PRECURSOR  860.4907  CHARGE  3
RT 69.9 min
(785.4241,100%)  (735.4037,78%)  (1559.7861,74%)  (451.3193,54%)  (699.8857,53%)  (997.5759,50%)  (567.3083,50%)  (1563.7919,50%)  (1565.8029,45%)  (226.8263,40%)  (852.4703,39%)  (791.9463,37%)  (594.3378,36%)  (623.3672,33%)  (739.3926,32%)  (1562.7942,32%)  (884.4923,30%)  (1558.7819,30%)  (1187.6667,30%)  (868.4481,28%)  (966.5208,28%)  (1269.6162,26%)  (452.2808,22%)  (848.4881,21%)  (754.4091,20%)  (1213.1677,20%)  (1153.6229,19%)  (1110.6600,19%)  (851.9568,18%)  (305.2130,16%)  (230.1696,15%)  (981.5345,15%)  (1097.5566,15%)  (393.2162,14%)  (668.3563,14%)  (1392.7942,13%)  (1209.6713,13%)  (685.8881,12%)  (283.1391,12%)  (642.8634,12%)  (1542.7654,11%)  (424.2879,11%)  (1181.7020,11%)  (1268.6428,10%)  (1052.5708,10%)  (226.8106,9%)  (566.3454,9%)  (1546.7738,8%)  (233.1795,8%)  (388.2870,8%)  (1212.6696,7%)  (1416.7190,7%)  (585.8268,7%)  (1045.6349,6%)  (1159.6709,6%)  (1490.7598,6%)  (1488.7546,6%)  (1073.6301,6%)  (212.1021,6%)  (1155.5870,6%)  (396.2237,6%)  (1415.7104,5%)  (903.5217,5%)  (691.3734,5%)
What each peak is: 785.4241: y7+; 393.2162: y7++; 884.4923: y8+; 997.5759: y9+; 1110.6600: y10+; 1181.7020: y11+; 1392.7942: y13+; 903.5217: b5+; 1073.6301: b7+; 1187.6667: b8+; 594.3378: b8++; 642.8634: b9++; 699.8857: b10++; 735.4037: b11++; 791.9463: b12++; 848.4881: b13++; 585.8268: b8-NH3++; 691.3734: b10-NH3++; 1045.6349: a7+; 1159.6709: a8+; 283.1391: internal PNA; 396.2237: internal PNAI; 305.2130: intact tag
Interpretation: [+304.2071]-ARLEEGLNPNAILVPQQGVTR
Certainty: fairly confident, 90%
Modified residues: a TMTpro tag on the N-terminus | Precursor error: -0.5 ppm | Intensity explained: 40% | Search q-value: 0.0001
Looks chimeric with: [+304.2071]-FDTALNMGDK[+304.2071] [z=2] - 451.3193: y1+; 566.3454: y2+; 567.3083: b2+; 623.3672: y3+; 668.3563: b3+; 739.3926: b4+; 754.4091: y4+; 868.4481: y5+; 966.5208: b6+; 981.5345: y6+; 1052.5708: y7+; 1097.5566: b7+; 1153.6229: y8+; 1268.6428: y9+; 1269.6162: b9+

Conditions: Digestion was done with trypsin. Measured on Orbitrap Fusion Lumos.